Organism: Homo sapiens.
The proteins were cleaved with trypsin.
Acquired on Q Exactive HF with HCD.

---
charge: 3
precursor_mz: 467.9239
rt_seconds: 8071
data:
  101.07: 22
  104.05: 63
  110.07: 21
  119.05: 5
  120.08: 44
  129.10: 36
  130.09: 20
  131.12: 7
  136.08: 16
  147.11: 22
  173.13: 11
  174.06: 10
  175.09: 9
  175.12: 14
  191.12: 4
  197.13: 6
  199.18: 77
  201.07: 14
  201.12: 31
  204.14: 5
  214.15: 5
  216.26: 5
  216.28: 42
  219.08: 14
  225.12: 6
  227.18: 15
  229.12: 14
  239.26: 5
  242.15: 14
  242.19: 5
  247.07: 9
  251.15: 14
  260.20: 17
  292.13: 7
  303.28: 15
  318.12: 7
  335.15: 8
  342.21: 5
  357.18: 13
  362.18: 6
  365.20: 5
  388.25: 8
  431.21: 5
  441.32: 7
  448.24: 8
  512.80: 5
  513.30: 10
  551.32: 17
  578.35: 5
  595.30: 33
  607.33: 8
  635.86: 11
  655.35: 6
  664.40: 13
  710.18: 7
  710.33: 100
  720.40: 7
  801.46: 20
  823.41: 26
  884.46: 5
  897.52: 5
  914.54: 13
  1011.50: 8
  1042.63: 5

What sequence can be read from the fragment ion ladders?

A precursor at m/z 467.9239 with charge 3+ means a neutral mass of 1400.750 Da.

y series, reading in from the C-terminus, initial value water plus a proton (19.018):
y1 147.11: +128.09 = K
y2 260.20: +113.09 = L/I
y3 388.25: +128.05 = Q
y4 551.32: +163.07 = Y
y5 664.40: +113.08 = L/I
y6 801.46: +137.06 = H
y7 914.54: +113.08 = L/I
Whole peptide (MH+) minus the last y ion: 487.22 = a stretch of undetermined residues

Reading, N- to C-terminus: <gap 487.22>LHLYQLK (unresolved stretches are given as masses). L is written for L/I.

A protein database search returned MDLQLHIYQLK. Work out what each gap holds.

Gap 487.22 -> MDLQ (487.210)
Whole peptide: calculated 1400.749 Da, measured 1400.750.

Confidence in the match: 99%
Labelled peaks: Q immonium at 101.07 | M immonium at 104.05 | H immonium at 110.07 | y1-18 at 129.10 | y1-17 at 130.09 | Y immonium at 136.08 | y1 at 147.11 | a2 at 219.08 | y2-18 at 242.19 | b2 at 247.07 | y2 at 260.20 | internal-DLQ at 357.18 | y3 at 388.25 | y4 at 551.32 | y9^2+ at 578.35 | y10^2+ at 635.86 | y5 at 664.40 | y6 at 801.46 | y7-17 at 897.52 | y7 at 914.54
Probably co-isolated: LLDFLC(+57.02)R, 2+, precursor 468.75. Ions: y1 at 175.12 | b2 at 227.18 | y2 at 335.15 | y3 at 448.24 | y4 at 595.30 | y5 at 710.33 | y6 at 823.41